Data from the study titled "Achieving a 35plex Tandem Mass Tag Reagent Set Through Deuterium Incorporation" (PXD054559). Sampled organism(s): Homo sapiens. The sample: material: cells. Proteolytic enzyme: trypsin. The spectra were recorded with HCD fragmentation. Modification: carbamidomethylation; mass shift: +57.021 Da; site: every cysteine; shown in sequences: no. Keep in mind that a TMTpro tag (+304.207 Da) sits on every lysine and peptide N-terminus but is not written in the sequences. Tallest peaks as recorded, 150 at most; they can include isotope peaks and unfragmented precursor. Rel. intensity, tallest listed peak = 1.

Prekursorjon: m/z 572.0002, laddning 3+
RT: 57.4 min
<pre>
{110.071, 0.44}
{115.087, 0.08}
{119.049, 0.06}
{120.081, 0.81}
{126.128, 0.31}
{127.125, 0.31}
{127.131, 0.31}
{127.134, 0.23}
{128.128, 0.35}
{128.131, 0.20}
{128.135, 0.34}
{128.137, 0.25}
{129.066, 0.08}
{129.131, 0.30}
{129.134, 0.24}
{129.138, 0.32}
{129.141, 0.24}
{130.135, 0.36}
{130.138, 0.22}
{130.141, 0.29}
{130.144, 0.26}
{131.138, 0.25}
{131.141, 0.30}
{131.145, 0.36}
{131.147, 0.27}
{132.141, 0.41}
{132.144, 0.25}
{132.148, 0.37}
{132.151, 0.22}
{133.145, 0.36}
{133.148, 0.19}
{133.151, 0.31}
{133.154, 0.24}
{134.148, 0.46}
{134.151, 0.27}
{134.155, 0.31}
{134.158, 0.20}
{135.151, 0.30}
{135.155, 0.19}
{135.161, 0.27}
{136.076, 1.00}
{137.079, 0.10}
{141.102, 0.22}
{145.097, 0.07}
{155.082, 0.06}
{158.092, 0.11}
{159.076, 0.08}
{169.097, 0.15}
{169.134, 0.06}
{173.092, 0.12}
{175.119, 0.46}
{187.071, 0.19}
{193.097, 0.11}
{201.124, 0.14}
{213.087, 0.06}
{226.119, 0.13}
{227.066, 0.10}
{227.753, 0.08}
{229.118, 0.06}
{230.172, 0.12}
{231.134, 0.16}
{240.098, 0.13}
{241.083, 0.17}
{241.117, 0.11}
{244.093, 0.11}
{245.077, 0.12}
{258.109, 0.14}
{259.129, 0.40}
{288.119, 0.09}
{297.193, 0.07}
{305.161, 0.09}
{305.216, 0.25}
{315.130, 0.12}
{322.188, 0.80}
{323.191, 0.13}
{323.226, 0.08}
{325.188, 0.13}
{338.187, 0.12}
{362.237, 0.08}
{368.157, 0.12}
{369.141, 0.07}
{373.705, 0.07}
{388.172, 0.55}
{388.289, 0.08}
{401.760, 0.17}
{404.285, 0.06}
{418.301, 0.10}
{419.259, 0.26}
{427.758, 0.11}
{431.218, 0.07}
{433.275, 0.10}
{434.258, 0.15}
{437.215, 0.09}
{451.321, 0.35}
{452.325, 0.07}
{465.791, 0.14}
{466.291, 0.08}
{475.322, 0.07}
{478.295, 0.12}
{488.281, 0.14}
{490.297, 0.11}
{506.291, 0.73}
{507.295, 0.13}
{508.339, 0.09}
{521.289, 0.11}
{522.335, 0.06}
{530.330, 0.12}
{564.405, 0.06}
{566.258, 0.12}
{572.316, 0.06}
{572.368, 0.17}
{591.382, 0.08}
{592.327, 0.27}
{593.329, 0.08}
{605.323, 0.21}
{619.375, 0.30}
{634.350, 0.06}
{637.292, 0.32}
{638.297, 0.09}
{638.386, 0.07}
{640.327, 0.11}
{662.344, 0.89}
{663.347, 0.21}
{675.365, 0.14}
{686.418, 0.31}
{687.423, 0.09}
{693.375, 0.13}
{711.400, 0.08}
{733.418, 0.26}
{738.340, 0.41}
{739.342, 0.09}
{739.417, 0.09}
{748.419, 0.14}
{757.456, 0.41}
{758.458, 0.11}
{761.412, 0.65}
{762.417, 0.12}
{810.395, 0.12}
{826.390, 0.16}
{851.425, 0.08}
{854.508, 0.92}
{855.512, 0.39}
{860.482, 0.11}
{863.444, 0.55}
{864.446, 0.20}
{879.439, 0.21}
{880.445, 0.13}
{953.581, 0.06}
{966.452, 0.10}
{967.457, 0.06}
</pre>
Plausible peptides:
1. GAGN(deam)GVVPAGVILER (99%)
Elemental formula: C69[13C]7H129N19[15N]2O23
Calculated monoisotopic mass: 1712.9746 Da
Explained intensity: 52%
Bonds covered: 11 of 14
Source protein: Mediator of DNA damage checkpoint protein 1 (MDC1, Q14676)
Species: Homo sapiens
Residues whose order the peaks leave open: G10-V11, I12-E14
Ions assigned:
ion	m/z
reporter	126.128
reporter	127.125
reporter	127.131
reporter	127.134
reporter	128.128
reporter	128.131
reporter	128.135
reporter	128.137
reporter	129.131
reporter	129.134
reporter	129.138
reporter	129.141
reporter	130.135
reporter	130.138
reporter	130.141
reporter	130.144
reporter	131.138
reporter	131.141
reporter	131.145
reporter	131.147
reporter	132.141
reporter	132.144
reporter	132.148
reporter	132.151
reporter	133.145
reporter	133.148
reporter	133.151
reporter	133.154
reporter	134.148
reporter	134.151
reporter	134.155
reporter	134.158
reporter	135.151
reporter	135.155
reporter	135.161
y1-NH3	158.092
y1	175.119
PAG internal	226.119
AGN(deam) internal	244.093
tag ion	305.216
VPAG internal	325.188
b1	362.237
y8^2	427.758
b2	433.275
b3	490.297
y4	530.330
b4	605.323
a5	634.350
b5	662.344
b5 iso1	663.347
y6	686.418
y6 iso1	687.423
a6	733.418
y7	757.456
y7 iso1	758.458
b6	761.412
b6 iso1	762.417
y8	854.508
y8 iso1	855.512
b7	860.482
y9	953.581